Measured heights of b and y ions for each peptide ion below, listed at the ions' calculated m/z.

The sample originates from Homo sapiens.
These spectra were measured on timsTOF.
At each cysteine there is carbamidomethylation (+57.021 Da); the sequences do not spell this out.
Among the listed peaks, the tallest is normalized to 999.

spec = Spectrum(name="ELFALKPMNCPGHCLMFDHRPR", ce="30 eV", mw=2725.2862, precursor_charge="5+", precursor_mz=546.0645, ms2={283.169: (537, "y4^2+"), 390.202: (650, "b3"), 565.332: (999, "y4"), 616.295: (320, "y9^2+"), 680.359: (290, "y5"), 684.824: (846, "y10^2+"), 761.861: (364, "y12^2+"), 841.877: (541, "y13^2+"), 898.898: (586, "y14^2+"), 964.418: (443, "y15^2+"), 1012.945: (482, "y16^2+")})

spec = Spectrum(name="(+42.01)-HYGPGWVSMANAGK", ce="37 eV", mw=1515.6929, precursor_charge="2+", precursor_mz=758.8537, ms2={343.140: (872, "b2"), 389.214: (318, "y4"), 400.162: (698, "b3"), 460.251: (233, "y5"), 591.292: (585, "y6"), 678.324: (370, "y7"), 740.315: (161, "b6"), 777.392: (329, "y8"), 839.383: (233, "b7"), 926.416: (82, "b8"), 963.472: (404, "y9"), 1020.493: (205, "y10"), 1057.456: (181, "b9"), 1117.546: (229, "y11"), 1128.493: (120, "b10"), 1174.567: (999, "y12"), 1242.536: (315, "b11"), 1313.573: (123, "b12"), 1337.631: (335, "y13"), 1370.595: (127, "b13")})

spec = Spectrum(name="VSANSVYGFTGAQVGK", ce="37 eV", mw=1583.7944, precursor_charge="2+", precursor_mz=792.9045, ms2={204.134: (297, "y2"), 303.203: (740, "y3"), 372.188: (494, "b4"), 431.261: (280, "y4"), 459.220: (439, "b5"), 502.298: (404, "y5"), 558.288: (207, "b6"), 559.320: (197, "y6"), 660.367: (740, "y7"), 721.352: (304, "b7"), 807.436: (436, "y8"), 864.457: (754, "y9"), 925.441: (100, "b9"), 1026.489: (159, "b10"), 1027.521: (999, "y10"), 1083.510: (225, "b11"), 1126.589: (401, "y11"), 1154.548: (225, "b12"), 1213.621: (149, "y12"), 1282.606: (287, "b13"), 1327.664: (311, "y13"), 1381.675: (283, "b14"), 1398.701: (128, "y14"), 1485.733: (200, "y15")})

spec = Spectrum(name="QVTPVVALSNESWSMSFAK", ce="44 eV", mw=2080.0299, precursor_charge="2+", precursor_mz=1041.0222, ms2={329.182: (754, "b3"), 452.250: (724, "y4"), 525.303: (938, "b5"), 624.372: (581, "b6"), 670.323: (999, "y6"), 808.493: (500, "b8"), 856.402: (836, "y7"), 943.434: (428, "y8"), 1273.552: (591, "y11"), 1457.673: (979, "y13"), 1556.741: (601, "y14")})